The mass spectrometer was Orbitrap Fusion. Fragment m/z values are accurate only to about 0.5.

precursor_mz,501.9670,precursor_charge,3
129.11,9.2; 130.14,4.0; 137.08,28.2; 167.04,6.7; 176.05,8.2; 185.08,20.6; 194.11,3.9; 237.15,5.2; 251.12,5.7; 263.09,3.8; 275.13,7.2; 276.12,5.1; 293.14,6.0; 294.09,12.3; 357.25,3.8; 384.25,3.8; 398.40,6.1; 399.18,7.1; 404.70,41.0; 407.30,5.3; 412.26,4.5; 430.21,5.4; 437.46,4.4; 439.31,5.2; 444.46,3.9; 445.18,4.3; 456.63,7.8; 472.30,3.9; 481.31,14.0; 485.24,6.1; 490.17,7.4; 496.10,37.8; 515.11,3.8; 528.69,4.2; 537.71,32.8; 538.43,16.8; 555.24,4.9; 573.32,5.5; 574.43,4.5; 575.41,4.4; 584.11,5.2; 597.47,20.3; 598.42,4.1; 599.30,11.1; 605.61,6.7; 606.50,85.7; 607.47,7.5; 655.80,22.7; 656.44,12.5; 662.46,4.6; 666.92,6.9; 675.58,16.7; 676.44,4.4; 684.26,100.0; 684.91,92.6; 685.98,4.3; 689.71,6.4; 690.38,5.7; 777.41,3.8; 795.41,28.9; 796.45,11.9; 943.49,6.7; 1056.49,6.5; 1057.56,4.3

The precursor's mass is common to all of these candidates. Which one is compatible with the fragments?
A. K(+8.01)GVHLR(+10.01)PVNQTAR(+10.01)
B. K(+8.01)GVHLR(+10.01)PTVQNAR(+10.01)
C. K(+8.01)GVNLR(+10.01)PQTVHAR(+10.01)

Candidate A. A count of matched b and y ions gives 15 for A, 12 for B and 9 for C.

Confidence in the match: firm, 99%
Annotation:
b2-H2O 176.05
y1 185.08
b2 194.11
b3-H2O 275.13
b3 293.14
y3 357.25
y7++ 398.40
y10+++ 404.70
b4-H2O 412.26
b4 430.21
y8++ 481.31
y4 485.24
precursor-H2O+++ 496.10
y9++ 537.71
y10-H2O++ 597.47
y5 599.30
y10++ 606.50
y11++ 655.80
y12-H2O++ 675.58
y12++ 684.26
y7 795.41
y7 isotope 796.45